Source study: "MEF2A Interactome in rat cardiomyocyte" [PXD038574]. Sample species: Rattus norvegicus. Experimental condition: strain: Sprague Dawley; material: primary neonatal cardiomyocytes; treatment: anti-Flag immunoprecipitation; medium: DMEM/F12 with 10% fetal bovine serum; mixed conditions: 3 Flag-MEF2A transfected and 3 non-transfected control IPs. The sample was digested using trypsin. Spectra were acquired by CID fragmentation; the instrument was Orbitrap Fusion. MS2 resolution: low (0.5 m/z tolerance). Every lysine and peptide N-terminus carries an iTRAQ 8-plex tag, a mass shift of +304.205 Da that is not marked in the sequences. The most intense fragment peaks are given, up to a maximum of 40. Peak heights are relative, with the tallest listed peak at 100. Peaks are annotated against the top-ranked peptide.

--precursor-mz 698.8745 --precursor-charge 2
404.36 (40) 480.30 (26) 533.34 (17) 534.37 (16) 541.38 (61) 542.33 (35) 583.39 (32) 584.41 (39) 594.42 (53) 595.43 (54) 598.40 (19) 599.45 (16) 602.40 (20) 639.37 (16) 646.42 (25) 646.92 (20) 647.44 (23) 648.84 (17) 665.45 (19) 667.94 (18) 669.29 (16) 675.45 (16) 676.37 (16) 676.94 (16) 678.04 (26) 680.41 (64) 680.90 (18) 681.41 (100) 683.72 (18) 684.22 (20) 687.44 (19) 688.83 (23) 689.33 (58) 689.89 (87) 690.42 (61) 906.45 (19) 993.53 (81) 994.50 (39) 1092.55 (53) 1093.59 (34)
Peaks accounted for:
- 689.89: parent-H2O(2+)
- 993.53: y10
- 404.36: b1
- 994.50: y10+i
- 602.40: y6-NH3
- 906.45: y9
Likeliest peptide: VSGVMTQGASR (confidence 90%)
Mass error: -7.3 ppm
Matched intensity: 21%
Protein: Lactadherin (Mfge8, P70490)
Position in protein: 179-189
Stretches of unproven order: G3-R11